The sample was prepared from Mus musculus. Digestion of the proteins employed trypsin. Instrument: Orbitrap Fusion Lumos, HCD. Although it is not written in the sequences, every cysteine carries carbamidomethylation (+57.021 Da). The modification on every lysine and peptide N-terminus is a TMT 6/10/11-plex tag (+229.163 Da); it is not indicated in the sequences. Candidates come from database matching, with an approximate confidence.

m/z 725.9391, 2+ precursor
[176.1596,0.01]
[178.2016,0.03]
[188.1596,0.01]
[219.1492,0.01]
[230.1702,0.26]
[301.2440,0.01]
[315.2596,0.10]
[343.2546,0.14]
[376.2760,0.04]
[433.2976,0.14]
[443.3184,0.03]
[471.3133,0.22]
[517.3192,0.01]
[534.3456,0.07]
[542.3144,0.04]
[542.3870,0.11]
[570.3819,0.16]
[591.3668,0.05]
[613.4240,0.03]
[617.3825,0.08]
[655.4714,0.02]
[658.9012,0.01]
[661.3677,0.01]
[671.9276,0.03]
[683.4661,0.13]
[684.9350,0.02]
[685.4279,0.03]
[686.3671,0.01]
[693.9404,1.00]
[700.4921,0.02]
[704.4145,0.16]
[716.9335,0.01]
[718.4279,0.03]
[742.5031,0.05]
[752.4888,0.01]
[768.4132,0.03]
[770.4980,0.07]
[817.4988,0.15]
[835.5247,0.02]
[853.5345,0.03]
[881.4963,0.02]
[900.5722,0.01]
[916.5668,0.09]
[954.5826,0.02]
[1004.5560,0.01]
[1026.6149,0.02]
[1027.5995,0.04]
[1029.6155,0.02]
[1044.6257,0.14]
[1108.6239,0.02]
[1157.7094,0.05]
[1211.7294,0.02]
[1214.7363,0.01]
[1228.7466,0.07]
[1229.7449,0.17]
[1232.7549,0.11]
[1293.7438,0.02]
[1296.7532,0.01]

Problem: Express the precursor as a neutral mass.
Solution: Neutral mass: 1449.864 Da; formula: (m/z − 1.00728) × 2.

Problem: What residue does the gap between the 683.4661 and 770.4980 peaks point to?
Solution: The residue matching the gap of 87.0319 is serine (S), residue mass 87.0320.

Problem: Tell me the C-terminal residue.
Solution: Lysine, written K.

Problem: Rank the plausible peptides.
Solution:
- IQVLSM(+15.99)TGK [99%]

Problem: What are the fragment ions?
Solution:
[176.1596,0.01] unassigned
[178.2016,0.03] unassigned
[188.1596,0.01] unassigned
[219.1492,0.01] unassigned
[230.1702,0.26] tag ion
[301.2440,0.01] unassigned
[315.2596,0.10] a1
[343.2546,0.14] b1
[376.2760,0.04] y1
[433.2976,0.14] y2
[443.3184,0.03] a2
[471.3133,0.22] b2
[517.3192,0.01] y3-NH3
[534.3456,0.07] y3
[542.3144,0.04] unassigned
[542.3870,0.11] a3
[570.3819,0.16] b3
[591.3668,0.05] unassigned
[613.4240,0.03] unassigned
[617.3825,0.08] y4-CH4SO
[655.4714,0.02] a4
[658.9012,0.01] unassigned
[661.3677,0.01] unassigned
[671.9276,0.03] unassigned
[683.4661,0.13] b4
[684.9350,0.02] unassigned
[685.4279,0.03] unassigned
[686.3671,0.01] unassigned
[693.9404,1.00] prec-CH4SO^2
[700.4921,0.02] unassigned
[704.4145,0.16] y5-CH4SO
[716.9335,0.01] prec-H2O^2
[718.4279,0.03] unassigned
[742.5031,0.05] a5
[752.4888,0.01] b5-H2O
[768.4132,0.03] y5
[770.4980,0.07] b5
[817.4988,0.15] y6-CH4SO
[835.5247,0.02] unassigned
[853.5345,0.03] b6-CH4SO
[881.4963,0.02] y6
[900.5722,0.01] unassigned
[916.5668,0.09] y7-CH4SO
[954.5826,0.02] b7-CH4SO
[1004.5560,0.01] unassigned
[1026.6149,0.02] unassigned
[1027.5995,0.04] unassigned
[1029.6155,0.02] unassigned
[1044.6257,0.14] y8-CH4SO
[1108.6239,0.02] y8
[1157.7094,0.05] unassigned
[1211.7294,0.02] unassigned
[1214.7363,0.01] unassigned
[1228.7466,0.07] unassigned
[1229.7449,0.17] unassigned
[1232.7549,0.11] unassigned
[1293.7438,0.02] unassigned
[1296.7532,0.01] unassigned

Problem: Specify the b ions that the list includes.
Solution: b1, b2, b3, b4 and b5.

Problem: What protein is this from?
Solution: Mitochondrial ornithine transporter 1 (Slc25a15, Q9WVD5), residues 237 to 245.